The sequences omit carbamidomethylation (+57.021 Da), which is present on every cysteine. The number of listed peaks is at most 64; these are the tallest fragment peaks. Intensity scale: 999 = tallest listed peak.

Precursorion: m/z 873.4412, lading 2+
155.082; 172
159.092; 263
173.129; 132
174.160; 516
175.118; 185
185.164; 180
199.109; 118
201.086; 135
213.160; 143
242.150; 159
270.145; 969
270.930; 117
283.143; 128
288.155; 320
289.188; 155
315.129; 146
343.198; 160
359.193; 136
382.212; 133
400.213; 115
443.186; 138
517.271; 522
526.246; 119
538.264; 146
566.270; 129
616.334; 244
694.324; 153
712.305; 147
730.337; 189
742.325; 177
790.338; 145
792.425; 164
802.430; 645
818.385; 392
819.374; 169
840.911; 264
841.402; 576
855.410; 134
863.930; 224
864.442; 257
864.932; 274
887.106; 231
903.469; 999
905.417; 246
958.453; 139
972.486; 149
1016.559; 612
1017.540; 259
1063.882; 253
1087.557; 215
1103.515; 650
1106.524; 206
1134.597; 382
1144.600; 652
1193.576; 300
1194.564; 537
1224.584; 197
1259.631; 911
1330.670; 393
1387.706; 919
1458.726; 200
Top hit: SSLAGADGALTWVNNAAK
How sure: near certain
Molecular formula: C75H120N22O26
Theoretical neutral mass: 1744.8744 Da
Cleavages seen: 11 of 17
Protein: DNA topoisomerase 2 (Top2b, A0A098KXG8)
Ion assignments: immonium W at 159.092, int LAG at 242.150, b_3-H2O at 270.145, b_3 at 288.155, y_3 at 289.188, int AGAD at 315.129, int GALT at 343.198, b_4 at 359.193, y_5 at 517.271, y_6 at 616.334, b_9 at 730.337, y_7 at 802.430, prec-H2O²⁺ at 864.442, prec-NH3²⁺ at 864.932, y_8 at 903.469, y_9 at 1016.559, y_11 at 1144.600, y_12 at 1259.631, y_13 at 1330.670, y_14 at 1387.706, y_15 at 1458.726

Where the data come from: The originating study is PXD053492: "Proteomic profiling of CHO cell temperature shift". Organism(s): Cricetulus griseus. Cleaved with trypsin. Acquisition details: instrument Orbitrap Eclipse, fragmentation HCD.